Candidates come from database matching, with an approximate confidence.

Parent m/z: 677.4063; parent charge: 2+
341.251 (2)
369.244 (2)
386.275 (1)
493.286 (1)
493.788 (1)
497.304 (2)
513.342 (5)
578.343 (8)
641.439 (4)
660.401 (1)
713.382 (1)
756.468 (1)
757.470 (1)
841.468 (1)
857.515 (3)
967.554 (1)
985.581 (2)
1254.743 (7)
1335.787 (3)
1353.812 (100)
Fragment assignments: 513.342 = y4, 641.439 = y5, 756.468 = y6, 857.515 = y7, 985.581 = y8, 493.286 = y8 2+, 578.343 = y10 2+, 1254.743 = y11, 369.244 = b4, 497.304 = b5, 713.382 = b7, 841.468 = b8, 967.554 = y8-H2O, 341.251 = a4, 1353.812 = precursor, 493.788 = y8 2+ 13C
Proposed peptides: {"VVGLQTDKPLKR": "99%"}
Modified residues: none
Chemical formula: C60H108N18O17
Theoretical neutral mass: 1352.8140 Da
Bond coverage: 7 of 11
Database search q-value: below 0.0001
Order not shown by the fragments: G3-L4, P9-R12

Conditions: For digestion, trypsin was used.